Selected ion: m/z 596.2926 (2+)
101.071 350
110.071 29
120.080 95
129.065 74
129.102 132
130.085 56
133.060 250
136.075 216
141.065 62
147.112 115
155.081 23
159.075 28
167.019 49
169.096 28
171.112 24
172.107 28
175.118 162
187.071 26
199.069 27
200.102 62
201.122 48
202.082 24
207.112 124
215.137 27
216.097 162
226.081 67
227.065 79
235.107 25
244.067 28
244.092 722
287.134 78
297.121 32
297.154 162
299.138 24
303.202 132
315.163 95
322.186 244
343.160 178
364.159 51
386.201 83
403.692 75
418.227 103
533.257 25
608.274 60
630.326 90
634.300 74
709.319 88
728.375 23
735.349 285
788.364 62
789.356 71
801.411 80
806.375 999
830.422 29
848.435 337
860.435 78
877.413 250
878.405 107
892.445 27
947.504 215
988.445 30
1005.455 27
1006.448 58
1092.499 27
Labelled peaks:
175.118  y1 +R
322.186  y2 +F
608.274  y5 +GND
709.319  y6 +T
806.375  y7 +P
403.692  y7^2
877.413  y8 +A
1005.455  y9 +Q
1092.499  y10 +S
315.163  b3 +VSQ
386.201  b4 +A
788.364  y7-18
789.356  y7-17
988.445  y9-17
169.096  b2-18
297.154  b3-18
287.134  internal-SQA
101.071  imm. Q
120.080  imm. F
Likeliest peptide: VSQAPTGNDFR
Confidence: 0.99
Formula: C50H78N16O18
Cleavages seen: 8 of 10
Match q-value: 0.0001
From protein: Mechanosensing system component YbdG (VC_0265, Q9KV91)
Precursor neutral mass: 1190.571 Da
Residues whose order the peaks leave open: G7-D9

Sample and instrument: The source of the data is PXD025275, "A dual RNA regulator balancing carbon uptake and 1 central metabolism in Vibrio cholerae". Material from Vibrio cholerae O1 biovar El Tor str. N16961 was analysed. The sample: material: cell lysate immunoprecipitate; genotype: wild type with empty vector control; treatment: anti-FLAG pull-down; medium: LB; time: mid-log phase. Proteins were proteolysed with trypsin. Acquired on Q Exactive Plus with HCD.